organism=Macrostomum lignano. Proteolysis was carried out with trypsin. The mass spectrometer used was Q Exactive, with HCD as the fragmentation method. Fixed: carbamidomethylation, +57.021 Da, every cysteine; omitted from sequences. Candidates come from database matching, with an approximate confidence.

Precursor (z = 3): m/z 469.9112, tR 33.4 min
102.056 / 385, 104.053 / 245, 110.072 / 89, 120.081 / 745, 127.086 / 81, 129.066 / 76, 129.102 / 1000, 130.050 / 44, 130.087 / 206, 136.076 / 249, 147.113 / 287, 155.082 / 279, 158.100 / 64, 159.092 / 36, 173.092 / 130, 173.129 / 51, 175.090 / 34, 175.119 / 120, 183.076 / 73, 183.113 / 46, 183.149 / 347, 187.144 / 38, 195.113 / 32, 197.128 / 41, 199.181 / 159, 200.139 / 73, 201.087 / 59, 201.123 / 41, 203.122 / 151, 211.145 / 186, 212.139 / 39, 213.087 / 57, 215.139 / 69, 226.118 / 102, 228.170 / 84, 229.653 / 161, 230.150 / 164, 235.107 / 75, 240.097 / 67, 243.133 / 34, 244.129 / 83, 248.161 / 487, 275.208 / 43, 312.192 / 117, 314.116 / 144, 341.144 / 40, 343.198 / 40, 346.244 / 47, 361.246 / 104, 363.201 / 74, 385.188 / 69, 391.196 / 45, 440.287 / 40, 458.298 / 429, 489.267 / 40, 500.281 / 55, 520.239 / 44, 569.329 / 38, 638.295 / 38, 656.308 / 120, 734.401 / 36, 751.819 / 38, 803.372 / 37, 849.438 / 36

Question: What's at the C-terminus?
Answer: Lysine [K].

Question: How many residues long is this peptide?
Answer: Residues: 12.

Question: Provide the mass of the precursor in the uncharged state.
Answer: Multiplying (m/z − 1.00728) by 3 gives a neutral mass of 1406.712 Da.

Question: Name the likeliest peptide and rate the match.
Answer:
  EAMVKDFEPLTK - 0.99

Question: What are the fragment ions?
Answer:
y1: 147.113
y2: 248.161
y3: 361.246
y4: 458.298
y4^2: 229.653
y6: 734.401
y7: 849.438
y8^2: 489.267
b2: 201.087
y1-H2O: 129.102
y1-NH3: 130.087
y2-H2O: 230.150
y4-H2O: 440.287
y5-H2O: 569.329
b2-H2O: 183.076
b3-H2O: 314.116
b6-H2O: 656.308
b7-H2O: 803.372
a1: 102.056
a2: 173.092
PL-CO internal: 183.149
LT-CO internal: 187.144
LT-H2O internal: 197.128
PL internal: 211.145
LT internal: 215.139
VK internal: 228.170
KD internal: 244.129
PLT internal: 312.192
VKD internal: 343.198
KDF internal: 391.196
KDFE internal: 520.239
Imm-M: 104.053
Imm-F: 120.081